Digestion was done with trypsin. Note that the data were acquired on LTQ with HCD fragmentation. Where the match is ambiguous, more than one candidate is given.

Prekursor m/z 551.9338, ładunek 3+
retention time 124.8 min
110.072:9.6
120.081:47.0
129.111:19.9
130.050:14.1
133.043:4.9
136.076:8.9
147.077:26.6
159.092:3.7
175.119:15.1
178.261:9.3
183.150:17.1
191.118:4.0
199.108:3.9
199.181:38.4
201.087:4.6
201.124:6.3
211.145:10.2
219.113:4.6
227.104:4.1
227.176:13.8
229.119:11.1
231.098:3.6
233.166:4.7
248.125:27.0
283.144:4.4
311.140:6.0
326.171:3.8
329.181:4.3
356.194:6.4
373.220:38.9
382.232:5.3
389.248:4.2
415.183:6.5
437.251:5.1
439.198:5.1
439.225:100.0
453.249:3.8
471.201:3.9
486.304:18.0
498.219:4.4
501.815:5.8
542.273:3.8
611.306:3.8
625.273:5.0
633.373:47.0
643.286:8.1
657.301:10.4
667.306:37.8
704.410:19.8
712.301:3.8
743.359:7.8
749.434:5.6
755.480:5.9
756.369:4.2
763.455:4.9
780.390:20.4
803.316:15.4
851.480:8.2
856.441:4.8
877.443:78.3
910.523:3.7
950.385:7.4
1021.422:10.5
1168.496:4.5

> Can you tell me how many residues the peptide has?
14 residues.

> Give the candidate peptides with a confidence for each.
FDHATAC(+57.02)FAFLPTR [very high]

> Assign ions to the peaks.
633.373 y5 | 120.081 imm. F | 373.220 y3 | 704.410 y6 | 486.304 y4 | 803.316 b7 | 175.119 y1 | 1021.422 b9 | 110.072 imm. H | 851.480 y7 | 643.286 b6 | 950.385 b8 | 356.194 y3-NH3 | 625.273 b6-H2O | 133.043 imm. C(cam) | 1168.496 b10 | 471.201 b4

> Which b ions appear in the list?
b4, b6, b7, b8, b9 and b10.